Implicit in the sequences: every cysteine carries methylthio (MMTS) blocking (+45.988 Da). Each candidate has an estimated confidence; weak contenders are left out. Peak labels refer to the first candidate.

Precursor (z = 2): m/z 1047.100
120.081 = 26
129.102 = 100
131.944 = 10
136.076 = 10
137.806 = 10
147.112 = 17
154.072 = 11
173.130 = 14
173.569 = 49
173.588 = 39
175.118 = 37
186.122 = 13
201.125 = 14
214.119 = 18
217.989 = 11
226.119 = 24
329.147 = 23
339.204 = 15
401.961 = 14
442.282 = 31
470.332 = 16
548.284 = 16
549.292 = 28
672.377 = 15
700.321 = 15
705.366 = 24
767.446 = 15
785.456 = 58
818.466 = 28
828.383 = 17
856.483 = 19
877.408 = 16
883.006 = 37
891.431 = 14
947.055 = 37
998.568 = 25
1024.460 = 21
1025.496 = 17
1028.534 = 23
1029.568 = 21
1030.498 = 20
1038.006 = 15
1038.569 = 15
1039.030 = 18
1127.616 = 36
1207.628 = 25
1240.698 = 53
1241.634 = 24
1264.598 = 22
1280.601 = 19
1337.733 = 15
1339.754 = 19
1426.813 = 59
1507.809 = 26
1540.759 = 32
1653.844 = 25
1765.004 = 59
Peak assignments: 175.12 = y1+ +R | 785.46 = y7+ | 998.57 = y9+ +NV | 1127.62 = y10+ +E | 1240.70 = y11+ +I | 1339.75 = y12+ +V | 1426.81 = y13+ +S | 1765.00 = y17+ | 883.01 = y17++ | 947.06 = y18++ +K | 201.13 = b2+ +SL | 767.45 = y7-H2O+ | 173.13 = a2+ | 226.12 = int PGA | 339.20 = int PGAL
Putative IDs:
  SLKPGALSVIENVPTIEGLR 0.90
PTMs: none
Elemental formula: C93H161N25O29
Theoretical neutral mass: 2092.1892 Da
Source protein: STAM-binding protein (Stambp, Q9CQ26)
Order not shown by the fragments: S1-L2, P4-L7, N12-V13, P14-L19

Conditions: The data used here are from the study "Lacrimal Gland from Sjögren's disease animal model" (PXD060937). Sample species: Mus musculus. Recorded for this sample: material: lacrimal gland; strain: BALB/c; health: healthy control; time: 38 weeks of age; extract: urea lysate, S-Trap tryptic digest. Peptides were produced with trypsin as the protease. Spectra were recorded on Orbitrap Fusion ETD using HCD fragmentation.